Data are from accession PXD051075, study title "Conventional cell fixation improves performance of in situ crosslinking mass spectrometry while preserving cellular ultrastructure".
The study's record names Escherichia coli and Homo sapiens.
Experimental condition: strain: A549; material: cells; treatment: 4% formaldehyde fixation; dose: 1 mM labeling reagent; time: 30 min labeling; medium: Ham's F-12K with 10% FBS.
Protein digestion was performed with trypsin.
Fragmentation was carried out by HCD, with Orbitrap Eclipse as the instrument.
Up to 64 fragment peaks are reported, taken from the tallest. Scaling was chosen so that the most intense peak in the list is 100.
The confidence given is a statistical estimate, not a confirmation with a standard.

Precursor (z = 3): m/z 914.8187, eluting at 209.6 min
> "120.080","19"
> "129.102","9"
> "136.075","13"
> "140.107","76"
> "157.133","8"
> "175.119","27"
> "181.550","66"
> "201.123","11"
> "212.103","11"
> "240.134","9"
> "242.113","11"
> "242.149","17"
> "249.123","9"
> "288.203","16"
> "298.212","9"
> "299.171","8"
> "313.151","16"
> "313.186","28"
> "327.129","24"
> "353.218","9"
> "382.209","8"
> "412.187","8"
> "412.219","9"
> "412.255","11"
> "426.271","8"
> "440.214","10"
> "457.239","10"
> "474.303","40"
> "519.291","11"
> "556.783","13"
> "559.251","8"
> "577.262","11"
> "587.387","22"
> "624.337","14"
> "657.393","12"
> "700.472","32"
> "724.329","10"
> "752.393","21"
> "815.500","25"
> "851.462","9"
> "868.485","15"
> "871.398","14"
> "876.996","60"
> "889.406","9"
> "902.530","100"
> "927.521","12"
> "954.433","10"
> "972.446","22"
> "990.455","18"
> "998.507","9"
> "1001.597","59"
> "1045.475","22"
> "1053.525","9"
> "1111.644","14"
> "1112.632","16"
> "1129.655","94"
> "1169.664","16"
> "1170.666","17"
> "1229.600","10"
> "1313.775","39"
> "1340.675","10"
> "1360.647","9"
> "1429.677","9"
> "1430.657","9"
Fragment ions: 902.530 y8+, 1129.655 y10+, 876.996 y15++, 1001.597 y9+, 474.303 y4+, 700.472 y6+, 175.119 y1+, 815.500 y7+, 587.387 y5+, 972.446 b9-H2O+, 120.080 Imm-F, 990.455 b9+, 313.151 b4-H2O+, 288.203 y2+, 1112.632 y10-NH3+, 868.485 y15-NH3++, 1111.644 y10-H2O+, 871.398 b8-H2O+, 136.075 Imm-Y, 927.521 y16++, 577.262 b6-H2O+, 201.123 internal IS, 212.103 internal PN, 242.113 b3-H2O+, 724.329 b7-H2O+, 889.406 b8+, 249.123 internal TF, 559.251 internal YTFF, 412.187 internal YTF
Best candidate: TGTAYTFFTPNNIK(+57.02)QVSDLISVLR [very weak, 35%]
Measured neutral mass: 2741.434 Da